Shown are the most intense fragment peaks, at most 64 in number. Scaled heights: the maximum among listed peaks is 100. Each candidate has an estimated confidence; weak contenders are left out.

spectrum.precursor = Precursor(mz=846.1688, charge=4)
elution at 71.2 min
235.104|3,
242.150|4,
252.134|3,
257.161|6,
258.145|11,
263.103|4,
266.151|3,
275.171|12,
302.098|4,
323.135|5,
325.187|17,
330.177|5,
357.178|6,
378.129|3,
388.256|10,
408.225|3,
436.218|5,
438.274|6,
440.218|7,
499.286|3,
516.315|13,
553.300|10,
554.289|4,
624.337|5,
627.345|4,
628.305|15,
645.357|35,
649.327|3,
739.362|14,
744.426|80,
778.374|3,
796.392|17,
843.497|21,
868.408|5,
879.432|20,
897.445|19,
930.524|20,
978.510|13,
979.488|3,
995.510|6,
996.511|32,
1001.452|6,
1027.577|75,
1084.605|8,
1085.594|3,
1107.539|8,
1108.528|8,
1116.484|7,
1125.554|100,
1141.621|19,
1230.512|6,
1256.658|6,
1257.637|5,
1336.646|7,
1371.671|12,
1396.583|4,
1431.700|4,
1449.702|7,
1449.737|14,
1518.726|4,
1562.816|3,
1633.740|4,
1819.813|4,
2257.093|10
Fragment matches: 275.171 (y2 +QK), 388.256 (y3 +I), 516.315 (y4 +Q), 645.357 (y5 +E), 744.426 (y6 +V), 843.497 (y7 +V), 930.524 (y8 +S), 1027.577 (y9 +P), 1084.605 (y10 +G), 1141.621 (y11 +G), 1256.658 (y12 +D), 1371.671 (y13 +D), 1518.726 (y14 +F), 1819.813 (y17 +DAD), 2257.093 (y21), 330.177 (b3 +KSN), 628.305 (b6 +PNS), 796.392 (b8 +PA), 897.445 (b9 +T), 996.511 (b10 +V), 1125.554 (b11 +E), 1336.646 (b13 +PN), 1449.737 (b14 +L), 1562.816 (b15 +L), 257.161 (y2-H2O), 258.145 (y2-NH3), 499.286 (y4-NH3), 627.345 (y5-H2O), 778.374 (b8-H2O), 879.432 (b9-H2O), 440.218 (b9-H2O^2), 978.510 (b10-H2O), 979.488 (b10-NH3), 1107.539 (b11-H2O), 1108.528 (b11-NH3), 242.150 (int QI), 263.103 (int DF), 302.098 (int DAD), 325.187 (int PNL), 357.178 (int VEQ), 378.129 (int DFD), 438.274 (int PNLL), 553.300 (int PNLLD), 624.337 (int PNLLDA)
Possible identities:
* KSNPNSPATVEPNLLDADFDDGGPSVVEQIQK, probability 0.99
Molecular formula: C145H229N39O54
Precursor mass error: +2.6 ppm
Share of listed intensity explained: 88%
Bonds covered: 22 of 31
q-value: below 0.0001
Precursor neutral mass: 3380.646 Da
Order taken from the database: K1-N3, P4-S6, P7-A8, P12-N13, D16-D18, Q31-K32

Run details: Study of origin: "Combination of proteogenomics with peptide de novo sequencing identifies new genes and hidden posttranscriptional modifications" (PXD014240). Derived from Sordaria macrospora. Sample details: strain: R19027 (wild type); genotype: wild type; genome: PRJNA391581; material: mycelium; time: 7 days; medium: BMM liquid medium; method: trypsin digestion, pH 8. The proteins had been digested by trypsin.